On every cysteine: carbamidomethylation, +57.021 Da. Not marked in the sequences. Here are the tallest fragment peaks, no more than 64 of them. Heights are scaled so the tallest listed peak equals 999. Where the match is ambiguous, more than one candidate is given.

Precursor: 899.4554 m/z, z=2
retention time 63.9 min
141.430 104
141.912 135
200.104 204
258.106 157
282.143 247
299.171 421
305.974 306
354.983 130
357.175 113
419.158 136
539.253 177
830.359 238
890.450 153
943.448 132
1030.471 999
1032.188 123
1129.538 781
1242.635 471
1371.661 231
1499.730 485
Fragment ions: y6 = 830.359 | y7 = 943.448 | y8 = 1030.471 | y9 = 1129.538 | y10 = 1242.635 | y11 = 1371.661 | y12 = 1499.730 | b2 = 200.104 | b3 = 299.171 | b3-NH3 = 282.143 | b5-NH3 = 539.253 | precursor-H2O++ = 890.450 | internal QE = 258.106 | internal VQE = 357.175
Top hit: QAVQELVSLYYEEAR, probability 99%
Mods: none; Molecular formula: C80H124N20O27; Mass error: +1.0 ppm; Protein: Alpha-N-acetylglucosaminidase (NAGLU, P54802); Protein positions: 566-580; Measured neutral mass: 1796.896 Da; Order taken from the database: Q1-A2, Y10-R15

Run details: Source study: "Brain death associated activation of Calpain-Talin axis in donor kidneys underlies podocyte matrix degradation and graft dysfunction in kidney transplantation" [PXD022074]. Sample from Homo sapiens. Recorded for this sample: run type: fraction series; material: kidney cortex biopsy, pooled; fraction: gel slice 09. Digestion was done with trypsin. Instrument = Q Exactive HF.